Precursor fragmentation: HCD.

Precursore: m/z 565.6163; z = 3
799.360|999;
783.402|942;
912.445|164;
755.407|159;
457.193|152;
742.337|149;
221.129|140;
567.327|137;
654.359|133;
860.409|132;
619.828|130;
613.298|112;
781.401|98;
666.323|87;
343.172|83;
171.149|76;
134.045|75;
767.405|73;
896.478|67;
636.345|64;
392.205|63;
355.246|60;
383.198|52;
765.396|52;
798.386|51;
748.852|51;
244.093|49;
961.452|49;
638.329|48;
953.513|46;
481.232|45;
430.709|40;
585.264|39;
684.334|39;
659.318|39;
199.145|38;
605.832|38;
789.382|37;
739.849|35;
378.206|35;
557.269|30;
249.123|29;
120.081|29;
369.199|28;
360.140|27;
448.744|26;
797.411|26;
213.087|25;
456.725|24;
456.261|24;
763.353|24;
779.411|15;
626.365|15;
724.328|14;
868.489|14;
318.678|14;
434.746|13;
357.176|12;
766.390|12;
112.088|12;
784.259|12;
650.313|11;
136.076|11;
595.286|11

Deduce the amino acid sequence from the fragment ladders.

Precursor at m/z 565.6163 and 3+, hence neutral mass 1693.827 Da.

Series: y; read from: C-terminus; start: water plus a proton (19.018):
y1 134.045: +115.027 = D
y3 360.140: +226.095 = tentatively E + P, order unknown
y4 457.193: +97.053 = P
y5 613.298: +156.105 = R
y6 742.337: +129.039 = E
y7 799.360: +57.023 = G
y8 912.445: +113.085 = L/I
Going from the last y ion to the whole peptide (MH+): 782.39 = a gap, not read here

b ladder, read from the N-terminal end, beginning with a proton (1.007):
b2 199.145: +198.138 = a mass that would fit V + V
b3 355.246: +156.101 = R
b5 567.327: +212.081 = tentatively D + P, order unknown
b6 654.359: +87.032 = S
b7 783.402: +129.043 = E
b8 896.478: +113.076 = L/I
b9 953.513: +57.035 = G

These singly charged ions give only part of the sequence: {198.138}R{212.081}SELGERP{226.095}D. L stands for leucine or isoleucine, which have the same mass.

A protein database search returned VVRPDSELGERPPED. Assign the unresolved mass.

198.138 Da is VV, whose residues add up to 198.137.
212.081 Da is PD, whose residues add up to 212.080.
226.095 Da is PE, whose residues add up to 226.095.
Total: 1693.827 Da calculated, 1693.827 Da from the precursor.

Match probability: 0.99
Peak assignments: 134.045 is y1 +D, 360.140 is y3 +PE, 457.193 is y4 +P, 613.298 is y5 +R, 742.337 is y6 +E, 799.360 is y7 +G, 912.445 is y8 +L, 456.725 is y8 2+, 748.852 is y13 2+, 798.386 is y14 2+ +V, 199.145 is b2 +VV, 355.246 is b3 +R, 567.327 is b5 +PD, 654.359 is b6 +S, 783.402 is b7 +E, 392.205 is b7 2+, 896.478 is b8 +L, 448.744 is b8 2+, 953.513 is b9 +G, 619.828 is b11 2+ +ER, 781.401 is b14 2+ +PPE, 595.286 is y5-H2O, 724.328 is y6-H2O, 739.849 is y13-H2O 2+, 789.382 is y14-H2O 2+, 636.345 is b6-H2O, 318.678 is b6-H2O 2+, 765.396 is b7-H2O, 383.198 is b7-H2O 2+, 171.149 is a2, 626.365 is a6, 755.407 is a7, 868.489 is a8, 213.087 is internal-PD, 343.172 is internal-GER, 456.261 is internal-LGER, 112.088 is Imm-R-NH3